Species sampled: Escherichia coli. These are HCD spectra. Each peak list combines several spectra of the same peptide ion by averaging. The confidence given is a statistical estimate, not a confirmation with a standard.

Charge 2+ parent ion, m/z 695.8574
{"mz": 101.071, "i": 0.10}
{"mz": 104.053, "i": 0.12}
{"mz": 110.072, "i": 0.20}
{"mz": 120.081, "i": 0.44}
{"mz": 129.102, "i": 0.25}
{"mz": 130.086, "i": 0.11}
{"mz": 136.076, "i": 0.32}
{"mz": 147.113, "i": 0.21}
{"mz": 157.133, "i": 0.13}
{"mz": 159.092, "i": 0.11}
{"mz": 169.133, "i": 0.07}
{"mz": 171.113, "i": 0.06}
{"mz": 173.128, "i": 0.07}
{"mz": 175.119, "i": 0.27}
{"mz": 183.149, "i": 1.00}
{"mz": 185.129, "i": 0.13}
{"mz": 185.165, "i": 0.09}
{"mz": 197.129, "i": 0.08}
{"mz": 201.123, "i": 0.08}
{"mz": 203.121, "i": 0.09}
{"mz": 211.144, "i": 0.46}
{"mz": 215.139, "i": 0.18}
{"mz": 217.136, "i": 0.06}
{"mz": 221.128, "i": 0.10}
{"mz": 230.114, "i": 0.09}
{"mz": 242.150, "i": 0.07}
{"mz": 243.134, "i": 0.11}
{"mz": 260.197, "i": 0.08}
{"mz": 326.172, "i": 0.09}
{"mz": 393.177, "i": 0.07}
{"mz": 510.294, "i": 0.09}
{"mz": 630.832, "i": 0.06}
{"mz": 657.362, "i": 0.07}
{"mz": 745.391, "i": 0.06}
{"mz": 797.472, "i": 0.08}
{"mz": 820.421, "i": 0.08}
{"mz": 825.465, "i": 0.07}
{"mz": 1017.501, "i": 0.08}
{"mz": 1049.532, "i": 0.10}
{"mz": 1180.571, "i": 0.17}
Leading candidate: PIMTQYFSYLK
Assignment confidence: high
Other contenders: n/a
Formula: C67H99N13O17S | Cleavages seen: 7 of 10 | Protein's organism: Escherichia coli
Identified fragments: 183.15 = a_2 | 211.14 = b_2 | 120.08 = imm F | 136.08 = imm Y | 129.10 = y_1-H2O | 147.11 = y_1 | 1180.57 = y_9 | 104.05 = imm M | 130.09 = y_1-NH3 | 1049.53 = y_8 | 101.07 = imm Q | 510.29 = y_4 | 230.11 = int TQ | 260.20 = y_2 | 820.42 = y_6 | 657.36 = y_5 | 393.18 = int TQY